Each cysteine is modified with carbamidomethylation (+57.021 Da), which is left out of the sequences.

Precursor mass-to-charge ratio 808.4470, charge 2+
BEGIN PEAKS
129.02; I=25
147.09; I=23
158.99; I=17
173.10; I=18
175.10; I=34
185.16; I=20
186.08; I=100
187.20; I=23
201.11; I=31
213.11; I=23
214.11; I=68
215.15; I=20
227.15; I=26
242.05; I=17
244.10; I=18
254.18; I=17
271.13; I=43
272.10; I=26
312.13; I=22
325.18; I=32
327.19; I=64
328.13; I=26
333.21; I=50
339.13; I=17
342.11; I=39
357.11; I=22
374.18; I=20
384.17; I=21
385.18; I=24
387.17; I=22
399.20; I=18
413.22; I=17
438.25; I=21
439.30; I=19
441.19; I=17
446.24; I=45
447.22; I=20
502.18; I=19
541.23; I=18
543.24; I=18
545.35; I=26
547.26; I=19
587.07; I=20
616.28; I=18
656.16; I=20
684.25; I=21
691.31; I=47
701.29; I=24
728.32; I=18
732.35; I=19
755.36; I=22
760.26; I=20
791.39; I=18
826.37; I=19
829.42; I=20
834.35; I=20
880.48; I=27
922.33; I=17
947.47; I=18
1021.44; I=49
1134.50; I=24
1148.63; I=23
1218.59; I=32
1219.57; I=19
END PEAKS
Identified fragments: 186.08 is a2+ | 214.11 is b2+ | 327.19 is b3+ | 333.21 is y2+ | 446.24 is y3+ | 1218.59 is y10+ | 545.35 is y4+ | 129.02 is y1-H2O+ | 147.09 is y1+ | 438.25 is b5-NH3+ | 1219.57 is y10+ isotope | 947.47 is y7+ | 158.99 is imm. W
Peptide: NVLAGTIDTWVLWK (very strong, 99%)
Calculated mass: 1614.8770 Da
Precursor mass error: +1.5 ppm
Share of listed intensity explained: 30%
Bonds covered: 8 of 13
Species: Trichodesmium erythraeum
Precursor neutral mass: 1614.879 Da
Order taken from the database: N1-V2, G5-I7, D8-W10

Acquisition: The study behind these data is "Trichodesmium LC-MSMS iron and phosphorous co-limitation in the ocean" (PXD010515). This sample is of Trichodesmium erythraeum IMS101 origin. Recorded for this sample: strain: IMS101. Protease: trypsin. Mass spectrometer: Orbitrap Fusion. Low-resolution MS/MS; allow 0.5 m/z on fragment masses.